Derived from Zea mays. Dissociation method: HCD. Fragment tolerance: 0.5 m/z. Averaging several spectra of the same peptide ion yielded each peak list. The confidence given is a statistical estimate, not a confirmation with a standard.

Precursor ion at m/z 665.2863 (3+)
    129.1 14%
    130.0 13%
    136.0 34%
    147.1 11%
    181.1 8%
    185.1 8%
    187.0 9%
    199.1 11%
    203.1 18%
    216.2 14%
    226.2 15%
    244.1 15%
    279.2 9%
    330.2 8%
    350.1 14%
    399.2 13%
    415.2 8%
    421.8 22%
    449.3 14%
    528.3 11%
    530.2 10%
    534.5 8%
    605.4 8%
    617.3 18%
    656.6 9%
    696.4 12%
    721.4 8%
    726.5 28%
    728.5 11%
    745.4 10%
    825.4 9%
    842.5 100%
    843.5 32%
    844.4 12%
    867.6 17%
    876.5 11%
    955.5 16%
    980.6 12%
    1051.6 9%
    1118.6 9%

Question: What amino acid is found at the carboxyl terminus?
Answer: Lysine (K).

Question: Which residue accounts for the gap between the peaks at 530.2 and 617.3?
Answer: Here the gap is 87.1, a match for serine (S) with its residue mass of 87.0.

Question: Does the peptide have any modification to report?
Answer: Negative.

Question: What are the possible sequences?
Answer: NEDDVSDTYLPQSMHDK - 99%

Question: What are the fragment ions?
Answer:
129.1,y1-H2O
136.0,Imm-Y
147.1,y1
216.2,a2
226.2,b2-H2O
244.1,b2
399.2,y3
421.8,y7(2+)
530.2,y4
617.3,y5
745.4,y6
825.4,y7-NH3
842.5,y7
843.5,y7 M+1
955.5,y8
1118.6,y9